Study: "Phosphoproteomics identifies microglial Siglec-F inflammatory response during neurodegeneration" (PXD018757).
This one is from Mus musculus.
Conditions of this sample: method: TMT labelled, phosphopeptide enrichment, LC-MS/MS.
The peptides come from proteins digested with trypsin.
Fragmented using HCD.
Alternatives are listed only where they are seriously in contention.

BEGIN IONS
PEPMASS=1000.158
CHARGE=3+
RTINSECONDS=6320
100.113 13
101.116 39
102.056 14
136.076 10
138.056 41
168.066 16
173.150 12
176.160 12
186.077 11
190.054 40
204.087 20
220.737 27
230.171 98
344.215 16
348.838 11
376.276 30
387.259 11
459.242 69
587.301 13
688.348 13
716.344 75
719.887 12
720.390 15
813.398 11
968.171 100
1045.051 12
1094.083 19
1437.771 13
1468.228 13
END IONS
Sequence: [+229.1629]-NDQEPPPEVLDFS[+79.9663]DDEK[+229.1629]EK[+229.1629]
Confidence: highly likely, 90%
Formula: C119[13C]12H204N26[15N]3O48P
Cleavages seen: 6 of 18
Taxon: Mus musculus
Neutral mass: 2997.452 Da
Order not shown by the fragments: P6-E18
Matched peaks: Imm-E = 102.056; tag ion = 230.171; b1 = 344.215; y1 = 376.276; b2 = 459.242; b3 = 587.301; a4 = 688.348; b4 = 716.344; b5 = 813.398; y8-98 = 1437.771